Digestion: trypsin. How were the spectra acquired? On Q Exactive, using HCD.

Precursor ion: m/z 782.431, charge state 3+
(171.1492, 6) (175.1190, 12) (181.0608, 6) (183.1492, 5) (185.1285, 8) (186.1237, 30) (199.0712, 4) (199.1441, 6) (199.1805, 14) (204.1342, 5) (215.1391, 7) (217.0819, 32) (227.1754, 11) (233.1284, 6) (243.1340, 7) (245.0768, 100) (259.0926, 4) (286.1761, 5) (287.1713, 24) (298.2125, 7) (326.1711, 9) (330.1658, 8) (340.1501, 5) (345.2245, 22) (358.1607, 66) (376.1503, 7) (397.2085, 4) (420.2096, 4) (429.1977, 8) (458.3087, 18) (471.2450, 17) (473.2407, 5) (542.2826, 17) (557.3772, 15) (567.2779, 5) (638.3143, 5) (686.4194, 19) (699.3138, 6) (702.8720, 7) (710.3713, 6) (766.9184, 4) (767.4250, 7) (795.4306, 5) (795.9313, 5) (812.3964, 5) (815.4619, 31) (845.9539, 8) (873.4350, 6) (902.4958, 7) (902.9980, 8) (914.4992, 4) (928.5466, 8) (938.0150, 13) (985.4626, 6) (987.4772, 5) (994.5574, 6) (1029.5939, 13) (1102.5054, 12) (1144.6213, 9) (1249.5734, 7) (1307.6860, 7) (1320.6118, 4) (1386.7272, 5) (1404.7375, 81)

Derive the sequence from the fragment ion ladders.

The neutral mass of the precursor (m/z 782.431, 3+) is 2344.271 Da.

y-ion ladder, read starting at the C-terminus, from H2O plus a proton (19.018):
y1 175.1190: +156.1012 = R
y3 345.2245: +170.1055 = a gap that could be A + V, or G + L/I
y4 458.3087: +113.0842 = L/I
y5 557.3772: +99.0685 = V
y6 686.4194: +129.0422 = E
y7 815.4619: +129.0425 = E
y8 928.5466: +113.0847 = L/I
y9 1029.5939: +101.0473 = T
y10 1144.6213: +115.0274 = D
y11 1307.6860: +163.0647 = Y
y12 1404.7375: +97.0515 = P
Gap from the last y ion to MH+: 940.54 = an unresolved gap

b ladder as read from the N-terminus, with a proton (1.007) as the base:
b2 245.0768: +244.0695 = a gap that could be D + E, or M(+15.99) + P
b3 358.1607: +113.0839 = L/I
b4 471.2450: +113.0843 = L/I
b5 542.2826: +71.0376 = A

b 542.2826 plus y 1404.7375 differs from the neutral mass plus two protons by 399.27 = an unresolved gap

Partial sequence: <244.0695>LLA<399.27>PYDTLEEVL<170.1055>R. Any L could be I.

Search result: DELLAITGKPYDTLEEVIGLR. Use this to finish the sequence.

244.0695: DE, 244.070 by calculation
399.27: ITGK, 399.248 by calculation
170.1055: GL, 170.106 by calculation
The peptide's calculated mass is 2344.253 Da.

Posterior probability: 0.99
Ion assignments: y1 175.12 | internal-LA 185.13 | internal-GK 186.12 | internal-LL-28 199.18 | internal-IT 215.14 | a2 217.08 | internal-LL 227.18 | internal-EL 243.13 | b2 245.08 | internal-EE 259.09 | internal-AIT 286.18 | internal-TGK 287.17 | internal-LLA 298.21 | a3 330.17 | b3-18 340.15 | y3 345.22 | b3 358.16 | internal-PYD 376.15 | y4 458.31 | b4 471.25 | b5 542.28 | y5 557.38 | y6 686.42 | y12^2 702.87 | y13^2 766.92 | y13^2 iso1 767.43 | y14^2 795.43 | y14^2 iso1 795.93 | y7 815.46 | y15^2 845.95 | y16^2 902.50 | y16^2 iso1 903.00 | y8 928.55 | y17^2 938.02 | y18^2 994.56 | y9 1029.59 | y10 1144.62 | y11 1307.69 | y12-18 1386.73 | y12 1404.74